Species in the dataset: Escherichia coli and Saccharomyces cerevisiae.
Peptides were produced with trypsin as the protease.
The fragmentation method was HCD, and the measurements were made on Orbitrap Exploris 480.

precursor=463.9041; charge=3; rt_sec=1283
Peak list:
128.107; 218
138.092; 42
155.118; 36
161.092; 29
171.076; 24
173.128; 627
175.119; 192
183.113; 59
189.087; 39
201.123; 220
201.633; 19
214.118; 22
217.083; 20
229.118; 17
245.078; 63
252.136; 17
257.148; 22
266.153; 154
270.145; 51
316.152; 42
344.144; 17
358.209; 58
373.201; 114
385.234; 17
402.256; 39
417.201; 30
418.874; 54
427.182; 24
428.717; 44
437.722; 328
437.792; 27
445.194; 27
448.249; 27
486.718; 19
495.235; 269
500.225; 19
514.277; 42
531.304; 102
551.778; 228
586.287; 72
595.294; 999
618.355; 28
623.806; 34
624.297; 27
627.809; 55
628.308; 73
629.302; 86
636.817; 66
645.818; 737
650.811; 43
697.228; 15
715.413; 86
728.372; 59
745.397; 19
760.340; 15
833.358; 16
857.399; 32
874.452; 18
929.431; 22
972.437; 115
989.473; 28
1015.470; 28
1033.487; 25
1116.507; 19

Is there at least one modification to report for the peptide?
No.

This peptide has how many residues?
It contains 12 residues.

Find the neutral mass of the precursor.
The m/z less the proton mass (1.00728), all multiplied by 3, is 1388.690 Da.

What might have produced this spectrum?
{"VTSLDEVDEARR": "firm, 99%"}

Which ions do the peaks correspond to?
175.119 (y1); 402.256 (y3); 201.633 (y3(2+)); 531.304 (y4); 266.153 (y4(2+)); 745.397 (y6); 373.201 (y6(2+)); 437.722 (y7(2+)); 989.473 (y8); 495.235 (y8(2+)); 551.778 (y9(2+)); 595.294 (y10(2+)); 645.818 (y11(2+)); 201.123 (b2); 385.234 (y3-NH3); 514.277 (y4-NH3); 257.148 (y4-H2O(2+)); 629.302 (y5-NH3); 728.372 (y6-NH3); 428.717 (y7-H2O(2+)); 972.437 (y8-NH3); 486.718 (y8-NH3(2+)); 586.287 (y10-H2O(2+)); 636.817 (y11-H2O(2+)); 183.113 (b2-H2O); 270.145 (b3-H2O); 173.128 (a2); 161.092 (TS-CO internal); 171.076 (TS-H2O internal); 189.087 (TS internal); 217.083 (DE-CO internal); 229.118 (LD internal); 245.078 (DE internal); 316.152 (SLD internal); 344.144 (DEV internal); 417.201 (TSLD internal); 445.194 (SLDE internal)

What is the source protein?
Phosphoenolpyruvate-dependent phosphotransferase system (ptsP, P37177, Escherichia coli), residues 559 to 570.

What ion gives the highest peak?
At m/z 595.294 the ion is y10(2+), which denotes the last 10 residues (SLDEVDEARR), charge 2+.

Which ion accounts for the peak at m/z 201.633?
Peak at m/z 201.633, assigned y3(2+): the last 3 residues (ARR), charge 2+.

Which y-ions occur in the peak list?
y1, y3, y4, y6, y7, y8, y9, y10 and y11.